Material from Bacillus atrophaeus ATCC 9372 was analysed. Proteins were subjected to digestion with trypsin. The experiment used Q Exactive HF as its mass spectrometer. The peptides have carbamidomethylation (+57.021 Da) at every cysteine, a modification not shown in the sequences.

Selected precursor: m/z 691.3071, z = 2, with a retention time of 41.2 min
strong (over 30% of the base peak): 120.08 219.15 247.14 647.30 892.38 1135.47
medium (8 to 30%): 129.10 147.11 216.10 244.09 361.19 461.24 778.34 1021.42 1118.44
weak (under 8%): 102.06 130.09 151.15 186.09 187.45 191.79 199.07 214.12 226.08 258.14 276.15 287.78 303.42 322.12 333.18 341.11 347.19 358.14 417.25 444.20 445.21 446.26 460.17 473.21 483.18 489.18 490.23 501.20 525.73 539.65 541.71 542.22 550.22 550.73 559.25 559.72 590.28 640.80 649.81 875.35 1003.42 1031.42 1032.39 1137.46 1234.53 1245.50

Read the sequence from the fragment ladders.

A precursor at m/z 691.3071 with charge 2+ means a neutral mass of 1380.600 Da.

y ladder as read from the C-terminus, with water plus a proton (19.018) as the base:
y1 147.11: +128.09 = K
y2 276.15: +129.04 = E
y3 347.19: +71.04 = A
y4 461.24: +114.05 = N
y5 590.28: +129.04 = E
y6 647.30: +57.02 = G
y7 778.34: +131.04 = M
y8 892.38: +114.04 = N
y9 1021.42: +129.04 = E
y10 1135.47: +114.05 = N
y11 1234.53: +99.06 = V
MH+ - last y ion: 147.08 = F

b ions, from the N-terminus, starting at a proton (1.007):
b2 247.14: +246.13 = possibly F + V (order not shown)
b3 361.19: +114.05 = N
b4 490.23: +129.04 = E

Assigned peptide FVNENMGENAEK, theoretical mass 1380.598 Da.

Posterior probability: 0.99
Interpreted peaks: y1 147.11, y2 276.15, y3 347.19, y4 461.24, y5 590.28, y6 647.30, y7 778.34, y8 892.38, y9 1021.42, y10 1135.47, y11 1234.53, b2 247.14, b3 361.19, b4 490.23, y1-H2O 129.10, y1-NH3 130.09, y2-H2O 258.14, y8-NH3 875.35, y9-H2O 1003.42, y10-NH3 1118.44, y10-NH3++ 559.72, a2 219.15, int. NA 186.09, int. VN 214.12, int. NE-CO 216.10, int. NE-H2O 226.08, int. NE 244.09, int. NEN 358.14, int. NENM 489.18, immonium E 102.06, immonium F 120.08